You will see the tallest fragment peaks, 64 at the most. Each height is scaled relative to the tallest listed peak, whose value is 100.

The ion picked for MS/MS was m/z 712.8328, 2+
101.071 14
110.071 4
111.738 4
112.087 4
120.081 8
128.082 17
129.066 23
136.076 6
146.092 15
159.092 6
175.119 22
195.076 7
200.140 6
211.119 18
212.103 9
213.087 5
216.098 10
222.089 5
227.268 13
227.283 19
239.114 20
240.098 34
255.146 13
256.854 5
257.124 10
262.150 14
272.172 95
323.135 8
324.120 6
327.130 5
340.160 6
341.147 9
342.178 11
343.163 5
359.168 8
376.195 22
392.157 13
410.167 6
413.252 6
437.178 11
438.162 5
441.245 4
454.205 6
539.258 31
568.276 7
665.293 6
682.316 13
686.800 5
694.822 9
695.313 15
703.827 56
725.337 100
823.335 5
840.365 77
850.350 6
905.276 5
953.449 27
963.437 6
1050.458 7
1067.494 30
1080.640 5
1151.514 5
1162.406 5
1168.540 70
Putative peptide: QQTNLDWYNSR
Conf.: 99%
Chemical formula: C61H89N19O21; Precursor mass error: +2.1 ppm; Share of listed intensity explained: 61%; Cleavages seen: 9 of 10; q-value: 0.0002; Termini: one end was not made by the enzyme; Stretches of unproven order: none
Peak labels: 725.337 = y5 | 840.365 = y6 | 1168.540 = y9 | 703.827 = p-H2O(2+) | 240.098 = b2-NH3 | 539.258 = y4 | 1067.494 = y8 | 953.449 = y7 | 376.195 = y3 | 175.119 = y1 | 239.114 = b2-H2O | 101.071 = a1 | 262.150 = y2 | 682.316 = b6-H2O | 257.124 = b2 | 216.098 = internal TN | 341.147 = b3-NH3 | 359.168 = y3-NH3 | 1050.458 = y8-NH3 | 568.276 = b5-NH3 | 159.092 = W immonium | 136.076 = Y immonium | 340.160 = b3-H2O | 454.205 = b4-H2O | 1151.514 = y9-NH3 | 823.335 = y6-NH3 | 343.163 = internal NLD | 112.087 = R-NH3 immonium

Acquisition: The protein sample was treated with trypsin for digestion. The peptide ions were fragmented by HCD.